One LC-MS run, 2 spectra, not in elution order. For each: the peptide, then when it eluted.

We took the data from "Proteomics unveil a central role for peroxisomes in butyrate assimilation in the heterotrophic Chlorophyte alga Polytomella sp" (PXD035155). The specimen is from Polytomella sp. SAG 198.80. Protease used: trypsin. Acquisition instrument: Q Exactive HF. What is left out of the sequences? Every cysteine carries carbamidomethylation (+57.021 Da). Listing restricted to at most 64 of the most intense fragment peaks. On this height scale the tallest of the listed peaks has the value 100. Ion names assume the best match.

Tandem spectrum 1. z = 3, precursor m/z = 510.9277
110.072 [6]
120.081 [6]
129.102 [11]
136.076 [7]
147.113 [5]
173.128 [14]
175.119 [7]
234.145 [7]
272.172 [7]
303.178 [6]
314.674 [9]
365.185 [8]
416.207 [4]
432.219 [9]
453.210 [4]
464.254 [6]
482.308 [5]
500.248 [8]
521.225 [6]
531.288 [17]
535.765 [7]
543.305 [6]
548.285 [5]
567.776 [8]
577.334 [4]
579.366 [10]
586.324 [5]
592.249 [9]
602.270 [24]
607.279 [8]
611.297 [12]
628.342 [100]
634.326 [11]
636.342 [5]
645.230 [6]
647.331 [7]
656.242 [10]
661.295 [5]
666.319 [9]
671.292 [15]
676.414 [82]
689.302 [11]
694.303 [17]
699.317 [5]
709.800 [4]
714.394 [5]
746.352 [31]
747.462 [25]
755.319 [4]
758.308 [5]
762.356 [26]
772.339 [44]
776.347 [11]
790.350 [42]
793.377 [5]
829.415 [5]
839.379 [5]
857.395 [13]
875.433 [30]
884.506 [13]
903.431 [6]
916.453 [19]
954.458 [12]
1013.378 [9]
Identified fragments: 175.119 y1, 303.178 y2, 314.674 y5++, 416.207 b3, 432.219 y3, 531.288 y4, 602.270 b5, 628.342 y5, 671.292 b6-H2O, 689.302 b6, 762.356 a7, 772.339 b7-H2O, 790.350 b7, 875.433 a8, 903.431 b8
Plausible peptides: {"RMQADSTLPVEQR": 0.99}
RT: 12.1 min

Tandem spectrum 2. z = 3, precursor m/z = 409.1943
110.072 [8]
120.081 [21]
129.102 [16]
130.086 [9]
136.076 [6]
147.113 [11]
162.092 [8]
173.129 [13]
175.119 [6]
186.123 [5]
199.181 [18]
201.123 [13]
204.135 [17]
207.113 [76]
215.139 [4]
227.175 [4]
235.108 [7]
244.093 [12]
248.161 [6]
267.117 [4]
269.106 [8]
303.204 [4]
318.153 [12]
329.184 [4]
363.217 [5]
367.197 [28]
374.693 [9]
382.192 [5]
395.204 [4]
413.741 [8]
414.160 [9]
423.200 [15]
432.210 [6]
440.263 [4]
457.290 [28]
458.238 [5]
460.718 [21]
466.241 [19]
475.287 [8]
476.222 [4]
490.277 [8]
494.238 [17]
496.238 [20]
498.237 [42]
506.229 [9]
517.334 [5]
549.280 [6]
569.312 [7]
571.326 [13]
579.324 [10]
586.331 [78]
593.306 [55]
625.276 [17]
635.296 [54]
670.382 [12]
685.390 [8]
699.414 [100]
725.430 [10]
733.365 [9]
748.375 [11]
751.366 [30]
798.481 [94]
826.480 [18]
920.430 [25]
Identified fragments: 110.072 imm(H), 120.081 imm(F), 129.102 y1-H2O, 130.086 y1-NH3, 136.076 imm(Y), 147.113 y1, 186.123 y2-H2O, 204.135 y2, 207.113 a2, 235.108 b2, 244.093 internal AGD, 318.153 y5++, 367.197 y3, 374.693 y6++, 382.192 internal LHM, 423.200 y7-H2O++, 432.210 y7++, 460.718 y8++, 496.238 y9++, 498.237 y4, 635.296 y5, 748.375 y6, 920.430 y8
Plausible peptides: {"SFAGDLHMYGK": 0.99}
RT: 21.0 min